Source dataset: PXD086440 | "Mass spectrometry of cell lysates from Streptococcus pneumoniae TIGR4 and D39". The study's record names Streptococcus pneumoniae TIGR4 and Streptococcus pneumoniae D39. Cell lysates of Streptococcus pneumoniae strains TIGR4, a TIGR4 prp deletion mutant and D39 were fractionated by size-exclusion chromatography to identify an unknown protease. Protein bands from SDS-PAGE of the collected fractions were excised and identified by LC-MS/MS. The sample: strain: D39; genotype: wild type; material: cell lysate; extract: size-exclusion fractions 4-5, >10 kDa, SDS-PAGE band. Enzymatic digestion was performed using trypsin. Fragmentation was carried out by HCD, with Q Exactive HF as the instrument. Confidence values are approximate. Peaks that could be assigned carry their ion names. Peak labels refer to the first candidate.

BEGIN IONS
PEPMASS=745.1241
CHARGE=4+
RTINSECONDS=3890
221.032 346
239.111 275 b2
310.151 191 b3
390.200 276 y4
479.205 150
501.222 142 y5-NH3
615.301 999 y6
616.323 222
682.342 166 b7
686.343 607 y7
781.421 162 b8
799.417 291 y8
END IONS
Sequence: THASTIAVM(+15.99)PVPHDEVSAYGVIAPQGEGK, 0.90
Error: +0.7 ppm | Species: Streptococcus pneumoniae | Neutral mass: 2976.467 Da | Order not fixed by the main ion series: T1-H2, S4-A7, M9-V21, P24-Q25, G26-K29